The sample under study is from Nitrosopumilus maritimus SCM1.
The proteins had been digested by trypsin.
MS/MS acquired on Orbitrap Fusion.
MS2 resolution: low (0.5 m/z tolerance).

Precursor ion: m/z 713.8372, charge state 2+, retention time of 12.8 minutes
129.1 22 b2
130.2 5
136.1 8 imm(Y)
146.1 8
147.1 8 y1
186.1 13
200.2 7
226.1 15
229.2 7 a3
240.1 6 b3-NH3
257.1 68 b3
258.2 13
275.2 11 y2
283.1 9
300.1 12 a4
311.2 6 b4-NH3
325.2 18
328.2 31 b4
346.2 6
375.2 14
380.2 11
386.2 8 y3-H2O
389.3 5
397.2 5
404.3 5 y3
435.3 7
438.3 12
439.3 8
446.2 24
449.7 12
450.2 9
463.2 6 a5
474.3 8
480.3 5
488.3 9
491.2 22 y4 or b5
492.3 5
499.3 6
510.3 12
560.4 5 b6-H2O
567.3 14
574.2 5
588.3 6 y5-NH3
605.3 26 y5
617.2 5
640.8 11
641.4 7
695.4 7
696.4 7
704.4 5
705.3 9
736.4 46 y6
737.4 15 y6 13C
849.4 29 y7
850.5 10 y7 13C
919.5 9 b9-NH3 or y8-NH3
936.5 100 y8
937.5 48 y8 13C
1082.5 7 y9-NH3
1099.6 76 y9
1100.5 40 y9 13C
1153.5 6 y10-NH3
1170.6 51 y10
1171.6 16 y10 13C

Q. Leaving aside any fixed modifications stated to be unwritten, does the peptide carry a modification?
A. Modifications to report: none.

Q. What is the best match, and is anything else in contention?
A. AGQAYSIMNSEQK (near certain)